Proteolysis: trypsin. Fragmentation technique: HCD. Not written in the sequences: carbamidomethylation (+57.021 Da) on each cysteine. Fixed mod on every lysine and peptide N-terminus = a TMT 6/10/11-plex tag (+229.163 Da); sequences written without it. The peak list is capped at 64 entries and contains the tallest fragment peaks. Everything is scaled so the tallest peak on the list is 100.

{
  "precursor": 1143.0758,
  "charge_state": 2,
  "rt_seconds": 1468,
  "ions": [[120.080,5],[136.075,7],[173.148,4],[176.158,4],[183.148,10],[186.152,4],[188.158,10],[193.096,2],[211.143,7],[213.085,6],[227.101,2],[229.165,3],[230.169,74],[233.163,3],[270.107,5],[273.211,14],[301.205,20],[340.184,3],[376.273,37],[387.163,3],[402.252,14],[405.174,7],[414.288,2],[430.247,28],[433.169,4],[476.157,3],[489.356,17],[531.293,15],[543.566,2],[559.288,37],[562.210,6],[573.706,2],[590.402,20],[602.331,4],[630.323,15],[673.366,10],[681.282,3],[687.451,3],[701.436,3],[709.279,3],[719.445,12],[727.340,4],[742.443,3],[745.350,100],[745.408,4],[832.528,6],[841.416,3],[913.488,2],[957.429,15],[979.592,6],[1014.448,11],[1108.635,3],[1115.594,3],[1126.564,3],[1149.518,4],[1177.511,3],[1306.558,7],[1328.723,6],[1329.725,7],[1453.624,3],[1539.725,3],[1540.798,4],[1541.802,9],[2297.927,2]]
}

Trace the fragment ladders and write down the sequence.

Precursor m/z 1143.0758, charge 2+, neutral mass 2284.137 Da.

Starting from water plus a proton (19.018), the y series reads from the C-terminus:
y1 376.273: +357.255 = K(+229.16)
y2 489.356: +113.083 = L/I
y3 590.402: +101.046 = T
y4 719.445: +129.043 = E
y5 832.528: +113.083 = L/I
y6 979.592: +147.064 = F
y7 1108.635: +129.043 = E
y9 1328.723: +220.088 = perhaps G + Y (order unknown)
y11 1540.798: +212.075 = perhaps D + P (order unknown)
The last y ion falls 744.35 short of MH+, which corresponds to a gap (residues unknown)

Here is the b series, read from the N-terminus and starting from a proton (1.007):
b1 301.205: +300.198 = A with the terminal +229.16
b2 430.247: +129.042 = E
b3 559.288: +129.041 = E
b4 630.323: +71.035 = A
b5 745.350: +115.027 = D
b7 957.429: +212.079 = perhaps D + P (order unknown)
b8 1014.448: +57.019 = G
b9 1177.511: +163.063 = Y
b10 1306.558: +129.047 = E
b11 1453.624: +147.066 = F

So far the sequence reads AEEAD[212.079 Da]GYEFLETLK, with masses in place of the unread parts. L is written for L/I.

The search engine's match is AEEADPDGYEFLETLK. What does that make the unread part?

PD accounts for the 212.079 gap (calc. 212.080).
The whole peptide comes to 2284.152 Da, against 2284.137 measured.

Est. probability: 99%
Marked peaks: 376.273 = y1, 489.356 = y2, 590.402 = y3, 719.445 = y4, 832.528 = y5, 979.592 = y6, 1108.635 = y7, 1328.723 = y9, 1540.798 = y11, 301.205 = b1, 430.247 = b2, 559.288 = b3, 630.323 = b4, 745.350 = b5, 957.429 = b7, 1014.448 = b8, 1177.511 = b9, 1306.558 = b10, 1453.624 = b11, 701.436 = y4-H2O, 727.340 = b5-H2O, 273.211 = a1, 402.252 = a2, 531.293 = a3, 602.331 = a4, 1149.518 = a9, 213.085 = internal DP, 270.107 = internal PDG, 433.169 = internal PDGY, 562.210 = internal PDGYE, 709.279 = internal PDGYEF, 120.080 = F immonium, 136.075 = Y immonium, 230.169 = whole tag, 1329.725 = y9 M+1